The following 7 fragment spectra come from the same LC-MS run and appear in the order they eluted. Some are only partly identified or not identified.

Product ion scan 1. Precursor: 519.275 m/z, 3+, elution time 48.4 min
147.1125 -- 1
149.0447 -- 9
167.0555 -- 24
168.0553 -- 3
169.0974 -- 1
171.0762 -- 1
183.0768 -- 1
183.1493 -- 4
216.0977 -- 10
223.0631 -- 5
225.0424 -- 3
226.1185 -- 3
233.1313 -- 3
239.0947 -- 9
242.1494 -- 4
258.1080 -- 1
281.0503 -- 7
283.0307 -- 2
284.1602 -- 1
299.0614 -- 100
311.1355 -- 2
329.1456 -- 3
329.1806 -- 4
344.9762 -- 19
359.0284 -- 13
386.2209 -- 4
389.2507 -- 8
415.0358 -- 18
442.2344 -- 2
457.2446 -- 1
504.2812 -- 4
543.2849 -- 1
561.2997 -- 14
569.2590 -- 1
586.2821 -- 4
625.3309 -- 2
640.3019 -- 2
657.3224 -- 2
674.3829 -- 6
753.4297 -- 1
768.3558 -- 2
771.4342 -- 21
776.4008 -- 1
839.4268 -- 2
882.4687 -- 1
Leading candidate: TNLQEAQPLGNGK[Carboxymethyl]K (favoured)
Measured neutral mass: 1554.803 Da
Peak assignments:
147.1125: y1
504.2812: y4
561.2997: y5
674.3829: y6
771.4342: y7
386.2209: y7++
216.0977: b2
329.1806: b3
457.2446: b4
586.2821: b5
657.3224: b6
882.4687: y8-NH3
569.2590: b5-NH3
768.3558: b7-NH3
311.1355: int(QEA-H2O)
329.1456: int(QEA)
625.3309: int(PLGNGK[Carboxymethyl])

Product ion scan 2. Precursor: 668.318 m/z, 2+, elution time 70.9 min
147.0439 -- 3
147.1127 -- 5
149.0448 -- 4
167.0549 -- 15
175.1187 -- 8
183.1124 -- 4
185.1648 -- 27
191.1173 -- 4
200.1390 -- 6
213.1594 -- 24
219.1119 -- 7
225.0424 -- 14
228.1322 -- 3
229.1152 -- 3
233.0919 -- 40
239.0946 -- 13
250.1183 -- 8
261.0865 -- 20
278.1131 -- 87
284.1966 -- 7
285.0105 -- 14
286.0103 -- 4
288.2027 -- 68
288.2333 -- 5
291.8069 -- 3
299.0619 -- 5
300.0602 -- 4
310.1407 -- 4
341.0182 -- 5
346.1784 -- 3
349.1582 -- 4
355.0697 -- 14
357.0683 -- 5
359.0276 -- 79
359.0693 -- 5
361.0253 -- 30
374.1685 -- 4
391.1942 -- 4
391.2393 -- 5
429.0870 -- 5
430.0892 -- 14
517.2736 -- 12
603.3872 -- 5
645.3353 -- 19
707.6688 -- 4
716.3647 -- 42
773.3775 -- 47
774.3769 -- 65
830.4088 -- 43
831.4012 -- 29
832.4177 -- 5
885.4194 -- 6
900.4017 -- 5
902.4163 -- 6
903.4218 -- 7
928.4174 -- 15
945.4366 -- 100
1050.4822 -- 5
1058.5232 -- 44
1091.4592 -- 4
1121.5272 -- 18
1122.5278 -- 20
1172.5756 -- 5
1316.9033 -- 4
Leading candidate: YNLN[Deamidated]NAQNDLR (favoured); or YNLNN[Deamidated]AQNDLR (outside chance)
Measured neutral mass: 1334.621 Da
Peak assignments (first sequence):
175.1187: y1
288.2027: y2
517.2736: y4
645.3353: y5
716.3647: y6
830.4088: y7
945.4366: y8
1058.5232: y9
1172.5756: y10
278.1131: b2
391.1942: b3
928.4174: y8-NH3
261.0865: b2-NH3
374.1685: b3-NH3
250.1183: a2
200.1390: int(NL-CO)
228.1322: int(NL)

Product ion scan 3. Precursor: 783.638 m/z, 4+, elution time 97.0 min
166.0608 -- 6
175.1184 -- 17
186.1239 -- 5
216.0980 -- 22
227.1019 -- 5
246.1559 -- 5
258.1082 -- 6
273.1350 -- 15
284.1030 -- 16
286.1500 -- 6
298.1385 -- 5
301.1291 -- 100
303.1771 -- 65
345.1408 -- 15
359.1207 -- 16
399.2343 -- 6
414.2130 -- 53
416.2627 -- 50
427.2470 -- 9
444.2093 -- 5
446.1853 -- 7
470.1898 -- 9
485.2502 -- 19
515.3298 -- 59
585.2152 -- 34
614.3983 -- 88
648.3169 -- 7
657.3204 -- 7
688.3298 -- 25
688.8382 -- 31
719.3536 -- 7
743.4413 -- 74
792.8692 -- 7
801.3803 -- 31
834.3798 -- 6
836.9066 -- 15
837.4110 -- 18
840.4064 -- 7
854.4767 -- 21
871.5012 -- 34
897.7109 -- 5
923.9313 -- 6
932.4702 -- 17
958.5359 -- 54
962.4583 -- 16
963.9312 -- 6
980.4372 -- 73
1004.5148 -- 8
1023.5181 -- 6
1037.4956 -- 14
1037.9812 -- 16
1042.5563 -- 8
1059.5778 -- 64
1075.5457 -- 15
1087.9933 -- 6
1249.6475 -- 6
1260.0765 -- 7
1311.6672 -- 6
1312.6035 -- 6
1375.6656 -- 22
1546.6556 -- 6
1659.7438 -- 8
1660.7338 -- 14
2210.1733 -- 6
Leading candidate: YHLAYANVK[Carbamidomethyl]EEPEAGDDITSQEVVLGAR (favoured)
Measured neutral mass: 3130.523 Da
Peak assignments:
175.1184: y1
246.1559: y2
303.1771: y3
416.2627: y4
515.3298: y5
614.3983: y6
743.4413: y7
871.5012: y8
958.5359: y9
1059.5778: y10
301.1291: b2
414.2130: b3
485.2502: b4
648.3169: b5
719.3536: b6
932.4702: b8
1375.6656: b11
688.3298: b11++
801.3803: b13++
836.9066: b14++
980.4372: b17++
286.1500: y3-NH3
399.2343: y4-NH3
854.4767: y8-NH3
427.2470: y8-H2O++
1042.5563: y10-NH3
792.8692: b13-NH3++
273.1350: a2
216.0980: int(SQ)
227.1019: int(EP)
258.1082: int(QE)
298.1385: int(PEA)
345.1408: int(SQE)
359.1207: int(AGDD)
444.2093: int(K[Carbamidomethyl]EE)
446.1853: int(TSQE)
470.1898: int(PEAGD)
585.2152: int(PEAGDD)
837.4110: b14++ 13C

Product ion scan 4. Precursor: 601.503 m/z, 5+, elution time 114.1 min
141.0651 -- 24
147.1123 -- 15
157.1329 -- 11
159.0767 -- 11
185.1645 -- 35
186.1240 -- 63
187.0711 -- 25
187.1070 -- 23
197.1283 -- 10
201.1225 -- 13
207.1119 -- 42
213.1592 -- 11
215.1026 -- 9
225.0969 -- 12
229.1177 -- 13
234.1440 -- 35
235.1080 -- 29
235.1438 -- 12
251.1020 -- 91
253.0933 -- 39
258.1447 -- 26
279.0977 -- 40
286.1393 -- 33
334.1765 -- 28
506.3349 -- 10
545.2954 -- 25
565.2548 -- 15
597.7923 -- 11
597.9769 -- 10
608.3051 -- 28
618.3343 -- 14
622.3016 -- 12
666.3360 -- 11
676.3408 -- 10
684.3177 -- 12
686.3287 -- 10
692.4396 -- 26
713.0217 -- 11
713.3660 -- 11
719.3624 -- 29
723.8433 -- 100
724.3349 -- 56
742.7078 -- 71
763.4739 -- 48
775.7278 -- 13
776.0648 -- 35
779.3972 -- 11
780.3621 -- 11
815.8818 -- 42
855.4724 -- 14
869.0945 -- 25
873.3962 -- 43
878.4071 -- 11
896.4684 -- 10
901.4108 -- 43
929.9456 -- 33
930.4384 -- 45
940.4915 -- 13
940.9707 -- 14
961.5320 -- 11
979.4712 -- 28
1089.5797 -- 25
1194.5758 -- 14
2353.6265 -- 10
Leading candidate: ADVLDYVAEFSHVESLHPHNAVSHISK picked at isotope +2 (probable)
Monoisotopic mass: 3000.4730 Da
Measured neutral mass: 3002.479 Da (M+2 peak)
Peak assignments:
147.1123: y1
234.1440: y2
855.4724: y8
1089.5797: y10
545.2954: y10++
896.4684: y16++
597.9769: y16+++
742.7078: y20+++
775.7278: y21+++
187.0711: b2
286.1393: b3
723.8433: b13++
159.0767: a2
258.1447: a3
334.1765: int(YVA)
776.0648: y21+++ 13C

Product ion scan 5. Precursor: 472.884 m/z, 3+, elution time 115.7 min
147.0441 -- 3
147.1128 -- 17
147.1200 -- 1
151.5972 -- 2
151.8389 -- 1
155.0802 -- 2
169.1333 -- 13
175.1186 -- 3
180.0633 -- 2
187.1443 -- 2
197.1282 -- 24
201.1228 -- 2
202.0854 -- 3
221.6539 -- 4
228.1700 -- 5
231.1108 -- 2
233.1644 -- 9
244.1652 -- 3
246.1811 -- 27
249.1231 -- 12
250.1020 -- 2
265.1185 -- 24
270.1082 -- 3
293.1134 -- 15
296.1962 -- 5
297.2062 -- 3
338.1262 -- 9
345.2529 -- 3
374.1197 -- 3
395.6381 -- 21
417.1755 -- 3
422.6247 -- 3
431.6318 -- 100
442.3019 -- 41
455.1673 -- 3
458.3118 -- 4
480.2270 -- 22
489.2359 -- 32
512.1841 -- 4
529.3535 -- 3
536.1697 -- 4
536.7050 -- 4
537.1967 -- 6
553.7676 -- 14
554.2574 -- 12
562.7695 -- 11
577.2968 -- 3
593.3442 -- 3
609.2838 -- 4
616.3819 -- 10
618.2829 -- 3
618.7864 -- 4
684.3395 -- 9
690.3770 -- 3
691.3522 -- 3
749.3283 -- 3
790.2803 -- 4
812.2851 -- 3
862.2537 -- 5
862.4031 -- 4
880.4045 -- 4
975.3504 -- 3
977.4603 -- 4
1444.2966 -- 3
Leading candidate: YEFPGDDIPVVK plus a calcium ion in place of two protons (+37.947 Da), site not determined (probable)
Measured neutral mass: 1415.630 Da
Peak assignments:
147.1128: y1
246.1811: y2
345.2529: y3
442.3019: y4
221.6539: y4++
880.4045: y8
977.4603: y9
489.2359: y9++
562.7695: y10++
293.1134: b2
862.2537: b7
975.3504: b8
228.1700: y2-H2O
862.4031: y8-H2O
480.2270: y9-H2O++
553.7676: y10-H2O++
554.2574: y10-NH3++
618.2829: y11-H2O++
618.7864: y11-NH3++
265.1185: a2
155.0802: int(PG)
169.1333: int(PV-CO)
197.1282: int(PV)
296.1962: int(PVV)
536.1697: int(PGD[Cation:Ca]DI)

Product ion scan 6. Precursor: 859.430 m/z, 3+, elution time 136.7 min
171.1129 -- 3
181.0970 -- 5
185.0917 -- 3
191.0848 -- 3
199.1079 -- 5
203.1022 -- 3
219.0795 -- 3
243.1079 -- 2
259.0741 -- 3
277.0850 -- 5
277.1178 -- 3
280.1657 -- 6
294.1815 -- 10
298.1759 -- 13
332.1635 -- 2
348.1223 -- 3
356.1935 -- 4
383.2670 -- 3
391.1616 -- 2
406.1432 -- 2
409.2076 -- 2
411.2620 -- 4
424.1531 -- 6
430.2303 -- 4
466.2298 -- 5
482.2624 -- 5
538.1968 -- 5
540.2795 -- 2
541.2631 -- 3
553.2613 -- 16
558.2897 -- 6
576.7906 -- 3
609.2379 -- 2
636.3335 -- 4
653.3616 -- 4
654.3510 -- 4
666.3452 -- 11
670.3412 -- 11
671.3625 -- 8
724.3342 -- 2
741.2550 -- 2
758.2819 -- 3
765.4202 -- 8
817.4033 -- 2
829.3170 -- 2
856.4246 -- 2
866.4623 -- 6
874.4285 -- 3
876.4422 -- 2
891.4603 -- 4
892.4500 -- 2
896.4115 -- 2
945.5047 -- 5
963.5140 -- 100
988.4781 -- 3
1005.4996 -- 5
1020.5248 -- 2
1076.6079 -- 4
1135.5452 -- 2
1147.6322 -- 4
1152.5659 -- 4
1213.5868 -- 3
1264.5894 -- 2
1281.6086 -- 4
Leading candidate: TTLNQLGYNFEM[Oxidation]AIPTVISGDFK picked at isotope +1 (secure)
Monoisotopic mass: 2574.2676 Da
Measured neutral mass: 2575.268 Da (M+1 peak)
Peak assignments:
294.1815: y2
409.2076: y3
466.2298: y4
553.2613: y5
666.3452: y6
765.4202: y7
866.4623: y8
963.5140: y9
482.2624: y9++
1076.6079: y10
1147.6322: y11
203.1022: b2
430.2303: b4
558.2897: b5
891.4603: b8
1005.4996: b9
1152.5659: b10
1281.6086: b11
945.5047: y9-H2O
185.0917: b2-H2O
298.1759: b3-H2O
540.2795: b5-H2O
541.2631: b5-NH3
653.3616: b6-H2O
654.3510: b6-NH3
874.4285: b8-NH3
988.4781: b9-NH3
1135.5452: b10-NH3
1264.5894: b11-NH3
171.1129: int(LG)
181.0970: int(PT-H2O)
191.0848: int(M[Oxidation]A-CO)
199.1079: int(PT)
219.0795: int(M[Oxidation]A)
243.1079: int(NQ)
259.0741: int(EM[Oxidation]-H2O)
277.0850: int(EM[Oxidation])
277.1178: int(FE)
332.1635: int(M[Oxidation]AI)
348.1223: int(EM[Oxidation]A)
356.1935: int(LNQ)
391.1616: int(NFE)
406.1432: int(FEM[Oxidation]-H2O)
411.2620: int(IPTV)
424.1531: int(FEM[Oxidation])
538.1968: int(NFEM[Oxidation])

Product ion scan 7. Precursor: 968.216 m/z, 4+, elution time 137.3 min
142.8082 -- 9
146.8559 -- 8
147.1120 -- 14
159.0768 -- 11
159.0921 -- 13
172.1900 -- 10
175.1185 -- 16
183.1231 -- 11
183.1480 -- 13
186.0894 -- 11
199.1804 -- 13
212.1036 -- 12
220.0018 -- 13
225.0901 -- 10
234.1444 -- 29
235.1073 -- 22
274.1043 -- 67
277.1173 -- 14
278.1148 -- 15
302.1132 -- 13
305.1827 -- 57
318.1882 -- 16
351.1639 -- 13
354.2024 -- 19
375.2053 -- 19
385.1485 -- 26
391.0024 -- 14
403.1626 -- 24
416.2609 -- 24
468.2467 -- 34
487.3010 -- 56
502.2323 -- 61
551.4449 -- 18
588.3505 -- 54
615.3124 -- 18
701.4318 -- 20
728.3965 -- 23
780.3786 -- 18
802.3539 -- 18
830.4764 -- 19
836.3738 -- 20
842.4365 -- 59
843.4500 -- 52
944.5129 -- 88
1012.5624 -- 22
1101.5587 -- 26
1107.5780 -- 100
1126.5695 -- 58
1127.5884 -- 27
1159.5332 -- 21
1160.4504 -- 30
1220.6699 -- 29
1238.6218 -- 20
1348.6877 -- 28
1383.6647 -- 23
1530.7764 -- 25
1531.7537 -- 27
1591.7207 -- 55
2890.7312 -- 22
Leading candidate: SADFSEAVQTVRDANPAFADLMFEQNGLNLFYASK picked at isotope +3 (probable)
Monoisotopic mass: 3865.8258 Da
Measured neutral mass: 3868.835 Da (M+3 peak)
Peak assignments:
147.1120: y1
234.1444: y2
305.1827: y3
468.2467: y4
615.3124: y5
728.3965: y6
842.4365: y7
1012.5624: y9
1126.5695: y10
1383.6647: y12
1530.7764: y13
159.0768: b2
274.1043: b3
1591.7207: b15
403.1626: b4-H2O
836.3738: b16-NH3++
502.2323: int(PAFAD)

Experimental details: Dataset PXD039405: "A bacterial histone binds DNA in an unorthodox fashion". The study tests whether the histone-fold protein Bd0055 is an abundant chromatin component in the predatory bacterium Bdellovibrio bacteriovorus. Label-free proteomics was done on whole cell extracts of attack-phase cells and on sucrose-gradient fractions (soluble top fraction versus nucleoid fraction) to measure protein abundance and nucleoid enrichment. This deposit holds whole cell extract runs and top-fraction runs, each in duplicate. Sample conditions: organism: Bdellovibrio bacteriovorus; material: cells; extract: whole cell extract; method: Q Exactive, HCD, 120 min gradient. Digested with trypsin. The spectra were recorded with HCD fragmentation.